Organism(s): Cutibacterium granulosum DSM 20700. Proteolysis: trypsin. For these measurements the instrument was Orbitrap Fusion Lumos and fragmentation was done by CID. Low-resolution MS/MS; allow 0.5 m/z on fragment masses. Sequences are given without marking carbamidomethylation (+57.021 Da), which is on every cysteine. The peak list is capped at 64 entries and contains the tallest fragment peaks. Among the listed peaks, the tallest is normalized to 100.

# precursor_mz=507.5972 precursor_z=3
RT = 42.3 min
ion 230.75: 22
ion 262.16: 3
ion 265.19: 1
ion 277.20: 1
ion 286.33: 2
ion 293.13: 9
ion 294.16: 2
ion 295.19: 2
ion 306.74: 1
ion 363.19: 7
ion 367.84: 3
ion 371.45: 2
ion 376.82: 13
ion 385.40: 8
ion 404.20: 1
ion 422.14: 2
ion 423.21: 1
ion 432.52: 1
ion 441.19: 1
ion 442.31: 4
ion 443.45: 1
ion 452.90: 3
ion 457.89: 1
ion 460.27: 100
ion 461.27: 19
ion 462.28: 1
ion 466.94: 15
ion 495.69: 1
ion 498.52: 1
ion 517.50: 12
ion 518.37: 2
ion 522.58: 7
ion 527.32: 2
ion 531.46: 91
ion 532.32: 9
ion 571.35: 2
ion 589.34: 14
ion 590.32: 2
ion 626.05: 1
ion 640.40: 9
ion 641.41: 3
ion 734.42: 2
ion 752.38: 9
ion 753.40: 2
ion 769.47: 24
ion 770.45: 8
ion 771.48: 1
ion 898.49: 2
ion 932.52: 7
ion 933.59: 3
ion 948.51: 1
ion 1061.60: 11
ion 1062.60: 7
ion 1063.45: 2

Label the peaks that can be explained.
262.16 [y2 +SR] | 363.19 [y3 +T] | 460.27 [y4 +P] | 230.75 [y4 2+] | 589.34 [y5 +E] | 752.38 [y6 +Y] | 376.82 [y6 2+] | 527.32 [b4] | 640.40 [b5 +L] | 769.47 [b6 +E] | 385.40 [b6 2+] | 932.52 [b7 +Y] | 466.94 [b7 2+] | 1061.60 [b8 +E] | 531.46 [b8 2+] | 442.31 [y4-H2O] | 367.84 [y6-H2O 2+] | 443.45 [y4-H2O iso1] | 461.27 [y4 iso1] | 590.32 [y5 iso1] | 641.41 [b5 iso1] | 753.40 [y6 iso1] | 770.45 [b6 iso1] | 933.59 [b7 iso1] | 1062.60 [b8 iso1]

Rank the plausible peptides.
LHYLLEYEPTSR
Confidence: confident

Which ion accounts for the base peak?
m/z 460.27 is identified as y4, representing the last 4 residues (PTSR), charge 1+.

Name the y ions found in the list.
y2, y3, y4, y5 and y6.